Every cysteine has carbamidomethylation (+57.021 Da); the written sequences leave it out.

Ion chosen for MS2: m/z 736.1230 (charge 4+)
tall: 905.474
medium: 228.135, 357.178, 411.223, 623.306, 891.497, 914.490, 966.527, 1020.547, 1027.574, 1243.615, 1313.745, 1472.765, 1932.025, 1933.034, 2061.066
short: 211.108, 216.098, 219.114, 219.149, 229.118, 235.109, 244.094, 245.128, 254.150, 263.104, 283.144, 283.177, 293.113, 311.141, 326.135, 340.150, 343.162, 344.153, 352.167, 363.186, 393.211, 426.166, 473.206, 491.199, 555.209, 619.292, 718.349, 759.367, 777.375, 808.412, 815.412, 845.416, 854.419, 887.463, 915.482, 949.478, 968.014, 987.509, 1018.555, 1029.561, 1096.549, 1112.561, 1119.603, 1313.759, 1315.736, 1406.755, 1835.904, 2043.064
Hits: {"LNEVDFYEPFMDKPVVIPGKPYSEK": "99%"}
Molecular formula: C138H205N29O40S; Monoisotopic mass: 2940.4619 Da; Precursor mass error: +0.3 ppm; Backbone bonds with an ion: 12 of 24; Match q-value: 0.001; Organism: Danio rerio; Precursor neutral mass: 2940.463 Da; Residues the ladder does not order: L1-N2, D5-F6, P9-K13, P14-V16, G19-K20, P21-Y22, S23-K25
Peaks accounted for:
b2-NH3 211.108
int(NE-CO) 216.098
b2 228.135
int(EV) 229.118
int(DF-CO) 235.109
int(NE) 244.094
int(PF) 245.128
int(DF) 263.104
int(FY-CO) 283.144
int(PGK) 283.177
int(YE) 293.113
int(FY) 311.141
b3-NH3 340.150
int(NEV) 343.162
b3 357.178
y3 363.186
int(DFY) 426.166
int(PFMD) 491.199
int(DFYE) 555.209
int(PFMDK) 619.292
y5 623.306
b6 718.349
y7 808.412
y8-H2O 887.463
y8 905.474
y17²⁺ 966.527
y9 1018.555
y19²⁺ 1112.561
y21²⁺ 1243.615
y12 1313.745
y17 1932.025
y18-H2O 2043.064
y18 2061.066

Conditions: Species of origin: Danio rerio. Sample details: material: regenerating mandible tissue. Cleaved with trypsin. Source instrument: Q Exactive HF. Fragment peaks have been charge-reduced to 1+ wherever their charge could be determined.